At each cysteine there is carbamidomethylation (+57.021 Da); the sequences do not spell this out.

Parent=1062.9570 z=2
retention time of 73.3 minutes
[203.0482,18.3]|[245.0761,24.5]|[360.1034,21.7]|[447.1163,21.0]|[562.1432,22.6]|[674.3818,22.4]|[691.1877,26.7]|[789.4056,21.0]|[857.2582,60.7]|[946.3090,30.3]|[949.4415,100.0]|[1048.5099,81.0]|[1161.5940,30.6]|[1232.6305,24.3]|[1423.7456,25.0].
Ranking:
* (+42.01)-CDEDETTALVCDNGSGLVK [99%]
Modified residues: acetylation on the N-terminus | Calculated monoisotopic mass: 2123.8987 Da | Precursor mass error: +0.3 ppm | Share of listed intensity explained: 84% | Backbone bonds with an ion: 10 of 18 | Measured neutral mass: 2123.899 Da | Stretches of unproven order: D2-E3, N13-K19
Peak assignments: 674.3818 = y(7); 789.4056 = y(8) +D; 949.4415 = y(9) +C; 1048.5099 = y(10) +V; 1161.5940 = y(11) +L; 1232.6305 = y(12) +A; 203.0482 = b(1) +(+42.01)-C; 447.1163 = b(3) +DE; 562.1432 = b(4) +D; 691.1877 = b(5) +E; 946.3090 = b(8)-H2O; 245.0761 = internal-DE; 360.1034 = internal-DED

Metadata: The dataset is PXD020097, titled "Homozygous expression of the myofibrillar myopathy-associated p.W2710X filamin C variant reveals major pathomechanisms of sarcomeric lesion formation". The sample originates from Mus musculus. Experimental condition: material: soleus muscle fiber sarcoplasm, laser-microdissected; extract: tryptic digest. Cleavage enzyme: trypsin. The spectra were recorded on Q Exactive.